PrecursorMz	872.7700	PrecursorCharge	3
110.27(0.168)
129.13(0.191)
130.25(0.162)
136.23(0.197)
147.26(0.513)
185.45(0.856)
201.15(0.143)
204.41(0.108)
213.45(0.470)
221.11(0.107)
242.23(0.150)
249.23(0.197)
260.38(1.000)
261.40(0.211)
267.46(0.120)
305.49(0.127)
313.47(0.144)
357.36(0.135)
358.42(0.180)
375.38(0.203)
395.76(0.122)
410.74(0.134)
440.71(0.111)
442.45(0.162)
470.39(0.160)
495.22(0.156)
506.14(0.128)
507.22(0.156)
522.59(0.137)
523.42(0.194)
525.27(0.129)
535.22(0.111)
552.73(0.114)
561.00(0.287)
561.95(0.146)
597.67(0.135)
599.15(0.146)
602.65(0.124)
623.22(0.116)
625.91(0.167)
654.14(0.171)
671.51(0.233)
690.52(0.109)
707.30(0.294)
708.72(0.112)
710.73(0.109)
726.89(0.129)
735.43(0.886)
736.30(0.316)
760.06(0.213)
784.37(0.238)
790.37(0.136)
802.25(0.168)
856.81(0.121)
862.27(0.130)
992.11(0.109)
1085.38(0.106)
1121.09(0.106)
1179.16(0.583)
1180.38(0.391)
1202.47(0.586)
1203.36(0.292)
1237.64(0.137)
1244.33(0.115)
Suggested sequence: LVSGIQHPGSAGVYETTQHFMDIK with an M+1 precursor
Confidence: tentative, 55%
Not ruled out: LVSGIQHPGSAGVYETTQ[Deamidated]HFMDIK (speculative, 35%); other (speculative, 10%)
Either deamidation, or the instrument picked a heavier isotope.
Assignments (first sequence): 110.27 immonium H, 136.23 immonium Y, 147.26 y1, 185.45 a2, 213.45 b2, 242.23 y2-H2O, 260.38 y2, 357.36 b4, 358.42 y3-NH3, 375.38 y3, 442.45 a5, 470.39 b5, 561.00 y9(2+), 602.65 b13(2+), 735.43 b7, 736.30 b7 M+1, 790.37 y6 or b16-H2O(2+), 1121.09 b21(2+) or y20-H2O(2+), 1202.47 y22(2+)

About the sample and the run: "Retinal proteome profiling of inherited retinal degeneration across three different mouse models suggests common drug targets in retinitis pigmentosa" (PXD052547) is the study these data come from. Taxon: Mus musculus. Sample conditions: material: retina; genotype: RhoP23H/WT heterozygous; health: retinitis pigmentosa model (autosomal dominant). Digestion protease: trypsin. Setup: Orbitrap Fusion Lumos, HCD. Fragments were measured at unit resolution, so match them within 0.5 m/z.